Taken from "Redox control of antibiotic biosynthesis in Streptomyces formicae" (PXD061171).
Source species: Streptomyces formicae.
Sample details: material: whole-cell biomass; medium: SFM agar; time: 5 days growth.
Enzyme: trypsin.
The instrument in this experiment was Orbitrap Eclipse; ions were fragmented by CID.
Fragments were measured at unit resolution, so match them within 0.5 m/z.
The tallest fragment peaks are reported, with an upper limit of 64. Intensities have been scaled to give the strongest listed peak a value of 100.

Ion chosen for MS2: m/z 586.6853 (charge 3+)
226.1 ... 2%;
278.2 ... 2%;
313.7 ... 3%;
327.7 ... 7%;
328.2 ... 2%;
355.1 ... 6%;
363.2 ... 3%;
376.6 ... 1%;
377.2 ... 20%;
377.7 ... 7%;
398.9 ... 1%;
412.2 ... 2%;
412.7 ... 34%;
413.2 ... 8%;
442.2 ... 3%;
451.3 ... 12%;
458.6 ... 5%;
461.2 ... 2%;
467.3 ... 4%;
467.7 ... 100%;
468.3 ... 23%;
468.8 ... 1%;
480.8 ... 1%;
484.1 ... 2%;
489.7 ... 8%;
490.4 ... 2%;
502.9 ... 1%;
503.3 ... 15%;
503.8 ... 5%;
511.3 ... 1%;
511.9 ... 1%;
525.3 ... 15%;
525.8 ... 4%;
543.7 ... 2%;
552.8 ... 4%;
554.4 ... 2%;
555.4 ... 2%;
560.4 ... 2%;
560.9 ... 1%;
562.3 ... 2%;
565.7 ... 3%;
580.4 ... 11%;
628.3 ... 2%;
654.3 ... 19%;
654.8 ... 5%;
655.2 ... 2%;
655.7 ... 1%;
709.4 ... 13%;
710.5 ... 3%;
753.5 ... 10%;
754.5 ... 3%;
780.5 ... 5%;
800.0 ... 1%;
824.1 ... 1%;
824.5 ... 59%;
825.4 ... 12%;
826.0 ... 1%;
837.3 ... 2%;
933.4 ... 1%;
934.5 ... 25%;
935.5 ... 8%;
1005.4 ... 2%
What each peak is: 278.2 b2(2+), 327.7 b3(2+), 377.2 b4(2+), 412.7 b5(2+), 442.2 b1, 451.3 y1, 467.7 y6(2+), 489.7 b7(2+), 503.3 y7(2+), 525.3 b8(2+), 552.8 y8(2+), 580.4 y2, 654.3 b10(2+) or b3, 709.4 y3, 710.5 y3 isotope, 753.5 b4, 754.5 b4 isotope, 780.5 y4, 824.5 b5, 825.4 b5 isotope, 837.3 y5, 934.5 y6, 935.5 y6 isotope, 1005.4 y7
Candidates, best first:
1. (tmtpro)-HLVVAPGAEEK(tmtpro) (0.99)
Modifications: a TMTpro tag on the N-terminus and a TMTpro tag on K11
Formula: C67[13C]14H134N16[15N]4O22
Theoretical neutral mass: 1757.0333 Da
Error: +0.5 ppm
Matched intensity: 77%
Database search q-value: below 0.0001
Observed mass: 1757.034 Da
Residues whose order the peaks leave open: none